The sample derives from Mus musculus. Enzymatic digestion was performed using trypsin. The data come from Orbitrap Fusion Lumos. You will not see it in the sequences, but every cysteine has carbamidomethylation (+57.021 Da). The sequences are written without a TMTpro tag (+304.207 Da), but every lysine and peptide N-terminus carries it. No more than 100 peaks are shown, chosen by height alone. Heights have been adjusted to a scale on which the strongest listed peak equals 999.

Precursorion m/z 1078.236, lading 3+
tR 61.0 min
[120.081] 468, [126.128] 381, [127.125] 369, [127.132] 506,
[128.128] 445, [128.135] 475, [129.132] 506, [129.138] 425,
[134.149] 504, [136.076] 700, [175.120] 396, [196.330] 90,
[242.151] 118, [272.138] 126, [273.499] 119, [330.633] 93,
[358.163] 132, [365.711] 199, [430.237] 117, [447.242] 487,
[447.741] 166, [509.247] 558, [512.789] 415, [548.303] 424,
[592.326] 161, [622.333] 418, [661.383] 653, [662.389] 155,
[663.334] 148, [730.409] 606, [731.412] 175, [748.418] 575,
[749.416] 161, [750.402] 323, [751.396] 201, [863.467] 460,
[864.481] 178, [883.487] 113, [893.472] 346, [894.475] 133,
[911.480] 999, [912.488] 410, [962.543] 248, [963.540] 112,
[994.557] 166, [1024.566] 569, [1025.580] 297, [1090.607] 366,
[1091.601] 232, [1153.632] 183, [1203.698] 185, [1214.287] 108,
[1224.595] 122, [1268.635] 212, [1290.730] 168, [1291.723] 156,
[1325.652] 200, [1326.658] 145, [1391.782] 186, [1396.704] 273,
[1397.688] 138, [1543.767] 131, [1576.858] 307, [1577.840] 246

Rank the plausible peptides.
NEISYIEDGAFLGQTSLQVLQLGYNR, 0.99

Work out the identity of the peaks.
175.120 = y1, 509.247 = y4, 622.333 = y5, 750.402 = y6, 863.467 = y7, 962.543 = y8, 1090.607 = y9, 1203.698 = y10, 1290.730 = y11, 1391.782 = y12, 1576.858 = y14, 548.303 = b2, 661.383 = b3, 748.418 = b4, 911.480 = b5, 1024.566 = b6, 1153.632 = b7, 1268.635 = b8, 1325.652 = b9, 1396.704 = b10, 1543.767 = b11, 272.138 = y2-17, 730.409 = b4-18, 893.472 = b5-18, 883.487 = a5, 242.151 = internal-LQ, 358.163 = internal-IED, 120.081 = imm. F, 136.076 = imm. Y, 126.128 = tag reporter, 127.125 = tag reporter, 127.132 = tag reporter, 128.128 = tag reporter, 128.135 = tag reporter, 129.132 = tag reporter, 129.138 = tag reporter, 134.149 = tag reporter, 662.389 = b3 M+1, 731.412 = b4-18 M+1, 749.416 = b4 M+1, 894.475 = b5-18 M+1, 912.488 = b5 M+1, 963.540 = y8 M+1, 1091.601 = y9 M+1, 1291.723 = y11 M+1, 1326.658 = b9 M+1

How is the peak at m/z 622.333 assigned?
Peak at m/z 622.333, assigned y5: the last 5 residues (LGYNR), charge 1+.